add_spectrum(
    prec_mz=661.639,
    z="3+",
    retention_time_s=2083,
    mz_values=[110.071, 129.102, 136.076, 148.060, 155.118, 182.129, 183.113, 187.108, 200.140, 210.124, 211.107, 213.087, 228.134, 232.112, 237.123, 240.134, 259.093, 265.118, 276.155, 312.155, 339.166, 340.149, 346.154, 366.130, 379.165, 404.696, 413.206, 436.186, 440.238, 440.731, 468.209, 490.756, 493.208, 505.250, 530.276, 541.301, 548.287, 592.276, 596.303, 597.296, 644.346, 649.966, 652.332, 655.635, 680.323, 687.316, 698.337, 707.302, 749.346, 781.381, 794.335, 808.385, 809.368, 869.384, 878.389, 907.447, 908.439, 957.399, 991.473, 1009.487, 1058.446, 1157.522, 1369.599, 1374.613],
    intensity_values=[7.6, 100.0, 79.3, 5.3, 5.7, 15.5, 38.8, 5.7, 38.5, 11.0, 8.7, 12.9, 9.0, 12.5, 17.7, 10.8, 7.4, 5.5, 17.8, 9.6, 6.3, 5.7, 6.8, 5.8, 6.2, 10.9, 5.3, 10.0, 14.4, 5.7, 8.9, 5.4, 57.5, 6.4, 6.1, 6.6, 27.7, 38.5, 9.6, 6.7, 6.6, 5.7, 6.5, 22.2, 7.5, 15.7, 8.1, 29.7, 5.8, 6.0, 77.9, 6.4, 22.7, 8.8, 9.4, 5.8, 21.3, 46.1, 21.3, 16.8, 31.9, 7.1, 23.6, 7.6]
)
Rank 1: QVEEKPDVTYSDVGGCKE
Posterior probability: 99%
Next best: n/a
Mods: none; Formula: C83H131N21O33S; Monoisotopic mass: 1981.8939 Da; Intensity explained: 71%; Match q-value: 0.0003; Protein: 26S proteasome regulatory subunit 7 (PSMC2, P35998); Position in protein: 165-182; Taxon: Homo sapiens; Precursor neutral mass: 1981.895 Da; Order taken from the database: Q1-V2, P6-D7
Ions assigned:
ion	m/z
y1+	148.060
y2+	276.155
y3+	379.165
y4+	436.186
y5+	493.208
y6+	592.276
y7+	707.302
y8+	794.335
y9+	957.399
y10+	1058.446
y11+	1157.522
y13+	1369.599
y14++	749.346
y16++	878.389
b2+	228.134
y16-H2O++	869.384
b2-H2O+	210.124
b2-NH3+	211.107
b3-H2O+	339.166
b3-NH3+	340.149
b4-H2O+	468.209
b5-H2O+	596.303
b7-H2O+	808.385
b7-NH3+	809.368
b7-H2O++	404.696
b8-H2O+	907.447
b8-NH3+	908.439
b9-NH3+	1009.487
b9-NH3++	505.250
b12-NH3+	1374.613
b12-H2O++	687.316
a2+	200.140
precursor-H2O+++	655.635
internal PD	213.087
internal CK	232.112
internal TY-CO	237.123
internal EE	259.093
internal TY	265.118
internal PDV	312.155
internal GGCK	346.154
internal YSD	366.130
internal PDVT	413.206
immonium Y	136.076

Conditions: Species in the dataset: Escherichia coli and Homo sapiens. Recorded for this sample: strain: A549; material: cells. Enzyme: none (no digestion step). Spectra from Orbitrap Exploris 480, fragmentation method HCD.